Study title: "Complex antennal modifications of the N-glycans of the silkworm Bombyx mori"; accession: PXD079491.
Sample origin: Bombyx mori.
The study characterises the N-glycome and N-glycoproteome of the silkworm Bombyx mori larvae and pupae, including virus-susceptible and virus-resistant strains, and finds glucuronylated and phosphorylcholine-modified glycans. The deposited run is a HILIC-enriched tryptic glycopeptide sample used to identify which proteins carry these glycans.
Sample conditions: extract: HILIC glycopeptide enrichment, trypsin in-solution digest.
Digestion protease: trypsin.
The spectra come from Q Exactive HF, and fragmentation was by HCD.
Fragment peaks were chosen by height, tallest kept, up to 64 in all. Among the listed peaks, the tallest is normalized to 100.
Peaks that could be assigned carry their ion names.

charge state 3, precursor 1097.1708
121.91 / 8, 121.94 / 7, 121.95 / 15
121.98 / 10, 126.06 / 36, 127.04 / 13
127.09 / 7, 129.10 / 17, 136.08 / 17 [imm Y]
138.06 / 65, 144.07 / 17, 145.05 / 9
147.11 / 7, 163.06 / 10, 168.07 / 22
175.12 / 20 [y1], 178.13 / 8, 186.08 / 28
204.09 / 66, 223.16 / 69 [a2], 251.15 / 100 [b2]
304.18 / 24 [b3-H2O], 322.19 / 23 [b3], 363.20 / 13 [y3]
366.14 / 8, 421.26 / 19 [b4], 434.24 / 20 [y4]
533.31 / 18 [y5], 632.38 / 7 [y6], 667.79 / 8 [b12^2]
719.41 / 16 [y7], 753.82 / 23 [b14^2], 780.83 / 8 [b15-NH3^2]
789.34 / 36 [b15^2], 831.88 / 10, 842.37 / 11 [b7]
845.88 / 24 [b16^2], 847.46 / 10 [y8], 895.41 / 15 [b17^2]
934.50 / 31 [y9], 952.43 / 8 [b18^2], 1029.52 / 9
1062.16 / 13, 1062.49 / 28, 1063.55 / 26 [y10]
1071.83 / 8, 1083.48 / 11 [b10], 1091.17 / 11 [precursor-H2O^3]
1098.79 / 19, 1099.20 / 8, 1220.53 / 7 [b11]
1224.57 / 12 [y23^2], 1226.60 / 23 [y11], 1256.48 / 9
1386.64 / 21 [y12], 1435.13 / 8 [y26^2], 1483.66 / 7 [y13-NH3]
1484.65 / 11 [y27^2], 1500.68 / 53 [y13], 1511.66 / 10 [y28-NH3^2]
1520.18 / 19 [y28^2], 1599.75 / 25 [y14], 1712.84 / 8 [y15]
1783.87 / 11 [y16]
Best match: HLAVC[Carbamidomethyl]TC[Carbamidomethyl]PSGHNGDALVNC[Carbamidomethyl]YESQSVVASTR, probability 99%
Formula: C134H213N43O48S3
Calculated monoisotopic mass: 3288.4710 Da
Bonds covered: 22 of 29
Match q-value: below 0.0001
Protein: Bm8 interacting protein 2d-4 (100500751, D5MTP5)
Observed mass: 3288.491 Da